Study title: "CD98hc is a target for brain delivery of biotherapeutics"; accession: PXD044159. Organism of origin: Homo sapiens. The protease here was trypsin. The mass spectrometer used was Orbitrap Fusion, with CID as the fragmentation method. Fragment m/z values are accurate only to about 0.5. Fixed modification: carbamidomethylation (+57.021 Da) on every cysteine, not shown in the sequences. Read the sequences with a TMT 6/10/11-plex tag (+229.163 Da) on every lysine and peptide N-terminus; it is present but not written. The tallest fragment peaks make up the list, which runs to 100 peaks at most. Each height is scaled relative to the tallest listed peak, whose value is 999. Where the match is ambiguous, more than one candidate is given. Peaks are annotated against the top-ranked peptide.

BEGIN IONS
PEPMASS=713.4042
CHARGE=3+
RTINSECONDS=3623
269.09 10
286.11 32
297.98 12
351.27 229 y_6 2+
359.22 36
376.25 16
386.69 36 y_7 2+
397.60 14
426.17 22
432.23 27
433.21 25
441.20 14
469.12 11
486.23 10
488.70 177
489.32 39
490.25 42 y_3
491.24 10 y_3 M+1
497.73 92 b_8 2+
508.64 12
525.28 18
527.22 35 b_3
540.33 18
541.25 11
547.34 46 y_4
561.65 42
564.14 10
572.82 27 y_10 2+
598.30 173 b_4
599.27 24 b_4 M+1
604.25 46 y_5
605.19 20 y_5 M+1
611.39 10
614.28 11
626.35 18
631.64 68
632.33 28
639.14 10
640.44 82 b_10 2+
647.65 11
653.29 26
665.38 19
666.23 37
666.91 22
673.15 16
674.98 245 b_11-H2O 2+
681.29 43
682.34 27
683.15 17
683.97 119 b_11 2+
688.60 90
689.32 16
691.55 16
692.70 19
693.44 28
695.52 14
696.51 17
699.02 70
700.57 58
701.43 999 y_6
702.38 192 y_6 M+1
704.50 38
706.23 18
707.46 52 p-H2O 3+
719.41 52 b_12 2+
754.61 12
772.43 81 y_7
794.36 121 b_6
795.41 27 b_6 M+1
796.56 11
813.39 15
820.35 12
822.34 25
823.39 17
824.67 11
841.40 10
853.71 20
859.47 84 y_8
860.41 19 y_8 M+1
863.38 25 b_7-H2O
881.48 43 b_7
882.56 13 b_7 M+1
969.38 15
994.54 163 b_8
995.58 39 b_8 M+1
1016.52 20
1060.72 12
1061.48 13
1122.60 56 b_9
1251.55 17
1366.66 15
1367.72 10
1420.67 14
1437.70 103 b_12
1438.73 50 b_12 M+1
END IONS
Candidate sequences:
1) EPAAPVSIQR[Deamidated]SAPGGGGK | 90%
Modifications: citrullination on R10
Elemental formula: C87[13C]8H158N24[15N]2O29
Backbone bonds with an ion: 12 of 17
Protein's organism: Homo sapiens
Observed mass: 2137.191 Da
Stretches of unproven order: E1-A3, P5-V6, G16-K18